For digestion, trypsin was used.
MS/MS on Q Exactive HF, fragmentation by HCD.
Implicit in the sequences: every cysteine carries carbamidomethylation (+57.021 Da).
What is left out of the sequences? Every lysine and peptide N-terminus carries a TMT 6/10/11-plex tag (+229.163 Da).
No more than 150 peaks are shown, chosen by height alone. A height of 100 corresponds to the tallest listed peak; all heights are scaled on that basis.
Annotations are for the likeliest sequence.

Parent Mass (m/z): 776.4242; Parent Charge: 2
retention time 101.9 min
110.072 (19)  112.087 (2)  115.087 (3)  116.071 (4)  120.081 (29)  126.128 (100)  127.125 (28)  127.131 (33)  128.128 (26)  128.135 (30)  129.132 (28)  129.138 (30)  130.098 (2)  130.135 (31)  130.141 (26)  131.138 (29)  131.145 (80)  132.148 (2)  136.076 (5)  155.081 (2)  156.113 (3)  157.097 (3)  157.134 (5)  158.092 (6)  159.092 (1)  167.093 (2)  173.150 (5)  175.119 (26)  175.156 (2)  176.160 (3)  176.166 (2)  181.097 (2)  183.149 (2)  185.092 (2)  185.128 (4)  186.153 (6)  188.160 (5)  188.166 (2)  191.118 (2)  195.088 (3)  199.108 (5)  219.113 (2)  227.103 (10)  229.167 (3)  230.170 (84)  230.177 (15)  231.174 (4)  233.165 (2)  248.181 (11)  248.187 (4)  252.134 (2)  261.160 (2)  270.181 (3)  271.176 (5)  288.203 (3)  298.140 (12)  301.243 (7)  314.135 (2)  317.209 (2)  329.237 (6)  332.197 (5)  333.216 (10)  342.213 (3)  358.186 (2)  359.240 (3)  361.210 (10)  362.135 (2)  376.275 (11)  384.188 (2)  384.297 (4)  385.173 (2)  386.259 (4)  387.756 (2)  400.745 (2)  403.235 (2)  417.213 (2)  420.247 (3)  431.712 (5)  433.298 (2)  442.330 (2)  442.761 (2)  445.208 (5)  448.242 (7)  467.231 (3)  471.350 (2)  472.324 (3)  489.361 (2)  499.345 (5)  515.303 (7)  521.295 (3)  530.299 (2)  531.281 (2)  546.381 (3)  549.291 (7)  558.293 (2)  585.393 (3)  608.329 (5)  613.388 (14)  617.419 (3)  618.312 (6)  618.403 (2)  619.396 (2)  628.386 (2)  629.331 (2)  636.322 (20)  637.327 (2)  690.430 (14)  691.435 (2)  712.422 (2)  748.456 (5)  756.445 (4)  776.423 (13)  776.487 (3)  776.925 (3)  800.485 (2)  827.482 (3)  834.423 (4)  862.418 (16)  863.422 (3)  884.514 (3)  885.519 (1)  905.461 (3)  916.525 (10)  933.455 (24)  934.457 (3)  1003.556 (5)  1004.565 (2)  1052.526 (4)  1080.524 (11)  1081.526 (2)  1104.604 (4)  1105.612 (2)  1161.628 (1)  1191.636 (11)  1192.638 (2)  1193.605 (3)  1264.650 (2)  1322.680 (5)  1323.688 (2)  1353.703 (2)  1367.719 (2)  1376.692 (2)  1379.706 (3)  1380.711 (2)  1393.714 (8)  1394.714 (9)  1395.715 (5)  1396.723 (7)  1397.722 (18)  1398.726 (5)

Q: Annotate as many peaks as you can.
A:
y1: 175.119
y2: 288.203
y3: 359.240
y4: 472.324
y5: 619.396
y6: 690.430
y8: 916.525
y9: 1003.556
y10: 1104.604
y11: 1191.636
b1: 361.210
b2: 448.242
b3: 549.291
b4: 636.322
b6: 862.418
b7: 933.455
b8: 1080.524
b9: 1193.605
b10: 1264.650
y1-NH3: 158.092
y2-NH3: 271.176
y3-NH3: 342.213
b3-H2O: 531.281
b4-H2O: 618.312
a1: 333.216
a2: 420.247
a3: 521.295
a4: 608.329
a6: 834.423
a7: 905.461
a8: 1052.526
precursor++: 776.423
PEA internal: 298.140
SPE internal: 314.135
AFL internal: 332.197
SPEA internal: 385.173
AFLA internal: 403.235
PEAF internal: 445.208
PEAFL internal: 558.293
PEAFLA internal: 629.331
imm. R-NH3: 112.087
imm. F: 120.081
whole tag: 230.170
reporter: 126.128
reporter: 127.125
reporter: 127.131
reporter: 128.128
reporter: 128.135
reporter: 129.132
reporter: 129.138
reporter: 130.135
reporter: 130.141
reporter: 131.138
reporter: 131.145
reporter isotope: 132.148
whole tag isotope: 231.174
b4 isotope: 637.327
y6 isotope: 691.435
precursor++ isotope: 776.925
b6 isotope: 863.422
b7 isotope: 934.457
y9 isotope: 1004.565
b8 isotope: 1081.526
y10 isotope: 1105.612
y11 isotope: 1192.638

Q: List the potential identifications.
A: MSTSPEAFLALR, probability 99%

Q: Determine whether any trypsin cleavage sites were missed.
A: None were missed.

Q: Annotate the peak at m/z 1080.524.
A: The peak at m/z 1080.524 is assigned to b8, which represents the first 8 residues (MSTSPEAF), charge 1+.

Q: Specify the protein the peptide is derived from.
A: DNA-dependent protein kinase catalytic subunit (PRKDC, P78527), residues 3890 to 3901.